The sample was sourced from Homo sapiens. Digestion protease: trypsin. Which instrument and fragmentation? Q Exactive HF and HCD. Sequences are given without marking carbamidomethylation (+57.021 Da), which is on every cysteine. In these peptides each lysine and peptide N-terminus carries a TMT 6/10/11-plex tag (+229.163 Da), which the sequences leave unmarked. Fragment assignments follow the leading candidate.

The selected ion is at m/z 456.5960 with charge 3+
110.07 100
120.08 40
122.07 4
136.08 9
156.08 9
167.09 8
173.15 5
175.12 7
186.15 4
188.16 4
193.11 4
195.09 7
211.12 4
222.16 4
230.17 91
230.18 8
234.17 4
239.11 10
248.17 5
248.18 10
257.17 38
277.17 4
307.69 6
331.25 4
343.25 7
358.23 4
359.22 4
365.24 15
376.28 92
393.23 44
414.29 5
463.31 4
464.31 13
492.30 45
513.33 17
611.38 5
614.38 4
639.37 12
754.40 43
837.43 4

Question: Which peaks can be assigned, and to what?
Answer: 376.28 is y1, 513.33 is y2, 257.17 is y2(2+), 614.38 is y3, 307.69 is y3(2+), 393.23 is b1, 492.30 is b2, 639.37 is b3, 754.40 is b4, 837.43 is b5-18, 365.24 is a1, 464.31 is a2, 611.38 is a3, 211.12 is int TH-28, 239.11 is int TH, 110.07 is imm. H, 120.08 is imm. F, 136.08 is imm. Y, 230.17 is whole tag

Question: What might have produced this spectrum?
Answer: YVFDTHK (prob. 99%)

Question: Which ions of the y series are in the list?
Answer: y1, y2 and y3.

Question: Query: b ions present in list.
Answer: b1, b2, b3 and b4.

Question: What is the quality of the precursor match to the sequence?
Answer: Compared with the calculated m/z (456.5956), the error amounts to +0.8 ppm.

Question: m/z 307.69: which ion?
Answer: The annotation at m/z 307.69 is y3(2+), which stands for the last 3 residues (THK), charge 2+.